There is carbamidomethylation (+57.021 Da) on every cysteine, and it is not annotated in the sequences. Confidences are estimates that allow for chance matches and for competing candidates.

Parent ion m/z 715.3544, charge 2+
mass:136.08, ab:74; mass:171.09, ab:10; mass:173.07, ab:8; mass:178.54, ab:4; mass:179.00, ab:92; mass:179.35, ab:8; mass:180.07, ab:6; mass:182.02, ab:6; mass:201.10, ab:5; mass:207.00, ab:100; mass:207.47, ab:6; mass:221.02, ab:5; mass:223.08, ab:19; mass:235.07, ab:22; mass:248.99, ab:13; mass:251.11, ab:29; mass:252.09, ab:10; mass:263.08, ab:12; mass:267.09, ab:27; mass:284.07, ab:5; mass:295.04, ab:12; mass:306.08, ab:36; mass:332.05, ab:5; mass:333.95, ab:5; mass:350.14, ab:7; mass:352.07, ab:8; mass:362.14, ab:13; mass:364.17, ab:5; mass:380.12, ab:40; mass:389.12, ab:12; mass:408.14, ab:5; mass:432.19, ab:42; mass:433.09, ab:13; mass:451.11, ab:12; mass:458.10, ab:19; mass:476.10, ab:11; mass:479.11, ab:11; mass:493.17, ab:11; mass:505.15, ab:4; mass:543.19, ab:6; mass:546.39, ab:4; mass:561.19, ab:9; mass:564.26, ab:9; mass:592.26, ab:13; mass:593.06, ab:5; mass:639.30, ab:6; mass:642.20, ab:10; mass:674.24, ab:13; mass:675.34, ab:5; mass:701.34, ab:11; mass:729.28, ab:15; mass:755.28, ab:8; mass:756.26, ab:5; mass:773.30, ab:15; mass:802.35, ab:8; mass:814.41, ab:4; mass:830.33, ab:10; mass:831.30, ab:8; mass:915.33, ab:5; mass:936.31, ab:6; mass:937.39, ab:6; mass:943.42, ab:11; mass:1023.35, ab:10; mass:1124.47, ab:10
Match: [+43.0058]-YVTSYVLEHLY [high]
PTMs: carbamylation on the N-terminus | Elemental formula: C68H96N14O20 | Monoisotopic mass: 1428.6925 Da | Intensity explained: 51% | Bond coverage: 10 of 10 | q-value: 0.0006
Peak identities:
mass:136.08, ab:74, label:immonium Y; mass:171.09, ab:10, label:?; mass:173.07, ab:8, label:?; mass:178.54, ab:4, label:?; mass:179.00, ab:92, label:a1; mass:179.35, ab:8, label:?; mass:180.07, ab:6, label:?; mass:182.02, ab:6, label:y1; mass:201.10, ab:5, label:?; mass:207.00, ab:100, label:b1; mass:207.47, ab:6, label:?; mass:221.02, ab:5, label:?; mass:223.08, ab:19, label:?; mass:235.07, ab:22, label:?; mass:248.99, ab:13, label:?; mass:251.11, ab:29, label:?; mass:252.09, ab:10, label:?; mass:263.08, ab:12, label:?; mass:267.09, ab:27, label:?; mass:284.07, ab:5, label:?; mass:295.04, ab:12, label:y2; mass:306.08, ab:36, label:b2; mass:332.05, ab:5, label:?; mass:333.95, ab:5, label:?; mass:350.14, ab:7, label:?; mass:352.07, ab:8, label:?; mass:362.14, ab:13, label:?; mass:364.17, ab:5, label:?; mass:380.12, ab:40, label:?; mass:389.12, ab:12, label:b3-H2O; mass:408.14, ab:5, label:?; mass:432.19, ab:42, label:y3; mass:433.09, ab:13, label:y3 isotope; mass:451.11, ab:12, label:?; mass:458.10, ab:19, label:?; mass:476.10, ab:11, label:b4-H2O; mass:479.11, ab:11, label:?; mass:493.17, ab:11, label:?; mass:505.15, ab:4, label:?; mass:543.19, ab:6, label:y4-H2O; mass:546.39, ab:4, label:?; mass:561.19, ab:9, label:y4; mass:564.26, ab:9, label:?; mass:592.26, ab:13, label:?; mass:593.06, ab:5, label:?; mass:639.30, ab:6, label:b5-H2O; mass:642.20, ab:10, label:?; mass:674.24, ab:13, label:y5; mass:675.34, ab:5, label:y5 isotope; mass:701.34, ab:11, label:?; mass:729.28, ab:15, label:?; mass:755.28, ab:8, label:y6-H2O; mass:756.26, ab:5, label:?; mass:773.30, ab:15, label:y6; mass:802.35, ab:8, label:?; mass:814.41, ab:4, label:?; mass:830.33, ab:10, label:?; mass:831.30, ab:8, label:?; mass:915.33, ab:5, label:?; mass:936.31, ab:6, label:y7; mass:937.39, ab:6, label:?; mass:943.42, ab:11, label:?; mass:1023.35, ab:10, label:y8; mass:1124.47, ab:10, label:y9

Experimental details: The proteins were cleaved with trypsin. Fragmentation used: HCD. Low-resolution MS/MS; allow 0.5 m/z on fragment masses.